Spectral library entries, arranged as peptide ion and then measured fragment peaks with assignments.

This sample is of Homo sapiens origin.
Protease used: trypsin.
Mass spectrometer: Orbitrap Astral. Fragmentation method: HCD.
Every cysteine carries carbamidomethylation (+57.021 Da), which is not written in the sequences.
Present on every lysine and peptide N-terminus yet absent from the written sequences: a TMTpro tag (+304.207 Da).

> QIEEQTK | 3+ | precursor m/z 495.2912
147.076 = 3
185.092 = 4
203.143 = 5
212.103 = 3
213.087 = 7
217.139 = 4
230.170 = 8
240.098 = 10 internal EQ-H2O
241.082 = 11 internal EE-H2O
243.134 = 4 internal IE
251.171 = 3
258.108 = 4 internal EQ
259.092 = 6 internal EE
267.681 = 4 y2-H2O²⁺
305.214 = 13 whole tag
322.242 = 5
322.705 = 4
323.198 = 8
331.711 = 6 y3-H2O²⁺
378.714 = 4
388.287 = 8
405.278 = 10 a1
433.274 = 100 b1
451.320 = 54 y1
489.286 = 5 prec-H2O³⁺
518.362 = 12 a2
529.331 = 4 b2-NH3
534.357 = 5 y2-H2O
546.359 = 58 b2
552.368 = 45 y2
645.389 = 7
647.405 = 6 a3
662.415 = 4 y3-H2O
663.400 = 9 y3-NH3
675.401 = 46 b3
680.427 = 7 y3
774.430 = 5
791.457 = 5 y4-H2O
804.443 = 17 b4
809.472 = 4 y4
How sure: 0.99

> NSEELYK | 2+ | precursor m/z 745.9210
136.076 = 12 immonium Y
179.174 = 8
230.169 = 65
232.178 = 14
233.181 = 28
305.214 = 39 whole tag
419.257 = 36 b1
451.320 = 67 y1
506.290 = 10 b2
607.334 = 8 a3
614.382 = 54 y2
635.328 = 28 b3
727.469 = 38 y3
736.382 = 13 a4
736.913 = 10 prec-H2O²⁺
737.409 = 22 prec-NH3²⁺
763.394 = 10
764.374 = 100 b4
849.470 = 8
856.506 = 15 y4
877.459 = 74 b5
969.139 = 9
985.555 = 15 y5
1012.525 = 23 a6
1040.518 = 26 b6
1056.985 = 8
1058.536 = 10
1072.585 = 15 y6
1186.621 = 21
1261.674 = 8
1312.670 = 17
1316.697 = 12
1318.704 = 8
1328.706 = 17
1329.707 = 42
1330.696 = 50
1332.702 = 20
1333.708 = 37
1334.717 = 50
1335.718 = 51
How sure: 0.99

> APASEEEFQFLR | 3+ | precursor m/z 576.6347
110.071 = 14
112.086 = 12 immonium R-NH3
120.081 = 36 immonium F
158.094 = 11 y1-NH3
175.119 = 55 y1
199.071 = 16 internal SE-H2O
214.121 = 24
217.081 = 12 internal SE
231.111 = 21
233.167 = 19 internal FL-CO
237.656 = 12
259.093 = 10 internal EE
261.158 = 11 internal FL
276.135 = 11 internal FQ
333.207 = 10
376.251 = 100 b1
407.254 = 10
423.263 = 12
435.271 = 29 y3
444.274 = 20
451.323 = 17
516.341 = 12 a3
544.343 = 50 b3
545.339 = 12
552.974 = 10
555.979 = 10
563.330 = 19 y4
564.263 = 25
614.364 = 13
631.372 = 11 b4
686.634 = 15
695.306 = 20
711.397 = 25
760.421 = 46 b5
808.391 = 13
839.437 = 15 y6
840.443 = 29
968.489 = 10 y7
1097.521 = 10 y8
1212.938 = 10
How sure: 0.99